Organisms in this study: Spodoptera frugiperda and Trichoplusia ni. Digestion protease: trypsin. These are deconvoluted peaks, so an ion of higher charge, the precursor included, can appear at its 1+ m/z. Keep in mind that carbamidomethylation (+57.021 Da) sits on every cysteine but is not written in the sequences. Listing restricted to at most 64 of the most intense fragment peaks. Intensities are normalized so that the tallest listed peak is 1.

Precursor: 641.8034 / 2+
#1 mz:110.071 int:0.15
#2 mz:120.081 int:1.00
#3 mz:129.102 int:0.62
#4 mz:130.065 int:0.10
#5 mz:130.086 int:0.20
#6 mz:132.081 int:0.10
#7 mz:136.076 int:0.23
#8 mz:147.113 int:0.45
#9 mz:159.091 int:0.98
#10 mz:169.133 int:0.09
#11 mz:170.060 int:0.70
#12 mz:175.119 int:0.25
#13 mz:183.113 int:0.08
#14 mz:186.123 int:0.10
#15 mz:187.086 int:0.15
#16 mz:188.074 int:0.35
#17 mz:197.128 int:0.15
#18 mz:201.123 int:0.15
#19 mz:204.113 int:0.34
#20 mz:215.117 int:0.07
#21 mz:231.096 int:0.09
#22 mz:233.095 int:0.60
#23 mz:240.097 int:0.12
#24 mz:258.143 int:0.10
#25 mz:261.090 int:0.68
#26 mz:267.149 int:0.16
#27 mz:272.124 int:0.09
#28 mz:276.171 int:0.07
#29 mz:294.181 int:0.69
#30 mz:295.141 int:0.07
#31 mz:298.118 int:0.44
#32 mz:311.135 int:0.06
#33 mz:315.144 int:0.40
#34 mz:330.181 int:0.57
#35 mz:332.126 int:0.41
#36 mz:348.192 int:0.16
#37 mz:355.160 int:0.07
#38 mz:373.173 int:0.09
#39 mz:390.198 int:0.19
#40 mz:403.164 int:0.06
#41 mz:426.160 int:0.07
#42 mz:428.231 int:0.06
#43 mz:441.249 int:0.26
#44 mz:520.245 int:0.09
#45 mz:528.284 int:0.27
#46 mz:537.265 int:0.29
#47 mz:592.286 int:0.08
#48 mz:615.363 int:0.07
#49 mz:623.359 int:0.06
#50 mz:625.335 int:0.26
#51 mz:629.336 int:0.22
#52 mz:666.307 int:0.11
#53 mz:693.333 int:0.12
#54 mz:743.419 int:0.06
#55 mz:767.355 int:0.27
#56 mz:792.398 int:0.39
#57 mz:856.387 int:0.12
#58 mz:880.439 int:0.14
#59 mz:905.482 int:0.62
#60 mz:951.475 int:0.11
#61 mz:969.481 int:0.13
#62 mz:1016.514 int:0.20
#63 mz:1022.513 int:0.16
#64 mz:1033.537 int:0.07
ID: MEAALTEFNEK
Probability correct: 0.99
Modifications: none
Formula: C55H87N13O20S
Calculated mass: 1281.5911 Da
Share of listed intensity explained: 36%
Cleavages seen: 8 of 10
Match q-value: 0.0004
Observed mass: 1281.592 Da
Peak labels: y1 = 147.113; y3 = 390.198; y4 = 537.265; y5 = 666.307; y6 = 767.355; y7 = 880.439; y8 = 951.475; y9 = 1022.513; b2 = 261.090; b3 = 332.126; b4 = 403.164; y1-H2O = 129.102; y1-NH3 = 130.086; y2-H2O = 258.143; y3-NH3 = 373.173; a2 = 233.095; internal EAA = 272.124; immonium F = 120.081